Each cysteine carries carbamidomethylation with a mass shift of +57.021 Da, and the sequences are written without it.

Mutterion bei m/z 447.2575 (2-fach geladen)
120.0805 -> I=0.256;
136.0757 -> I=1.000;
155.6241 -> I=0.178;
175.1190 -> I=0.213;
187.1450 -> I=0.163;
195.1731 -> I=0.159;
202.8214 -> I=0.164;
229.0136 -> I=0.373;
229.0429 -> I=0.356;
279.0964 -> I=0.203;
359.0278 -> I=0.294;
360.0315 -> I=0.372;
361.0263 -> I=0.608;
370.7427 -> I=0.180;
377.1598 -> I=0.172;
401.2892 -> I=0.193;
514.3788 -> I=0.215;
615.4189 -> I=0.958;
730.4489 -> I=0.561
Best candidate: YDTLIIR, very high
PTMs: none; Cleavages seen: 5 of 6; Observed mass: 892.500 Da; Order taken from the database: none
Marked peaks:
120.0805 -> I=0.256 = none;
136.0757 -> I=1.000 = immonium Y;
155.6241 -> I=0.178 = none;
175.1190 -> I=0.213 = y1;
187.1450 -> I=0.163 = none;
195.1731 -> I=0.159 = none;
202.8214 -> I=0.164 = none;
229.0136 -> I=0.373 = none;
229.0429 -> I=0.356 = none;
279.0964 -> I=0.203 = b2;
359.0278 -> I=0.294 = none;
360.0315 -> I=0.372 = none;
361.0263 -> I=0.608 = none;
370.7427 -> I=0.180 = none;
377.1598 -> I=0.172 = none;
401.2892 -> I=0.193 = y3;
514.3788 -> I=0.215 = y4;
615.4189 -> I=0.958 = y5;
730.4489 -> I=0.561 = y6

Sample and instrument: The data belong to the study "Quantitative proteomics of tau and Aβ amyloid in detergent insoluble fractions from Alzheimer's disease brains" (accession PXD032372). Source species: Homo sapiens. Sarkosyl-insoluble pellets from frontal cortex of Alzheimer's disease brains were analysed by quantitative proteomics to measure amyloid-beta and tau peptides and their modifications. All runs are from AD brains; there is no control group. Sample details: material: frontal cortex; clinical group: Alzheimer's disease. Digestion was done with trypsin. Spectra from Orbitrap Eclipse, fragmentation method HCD.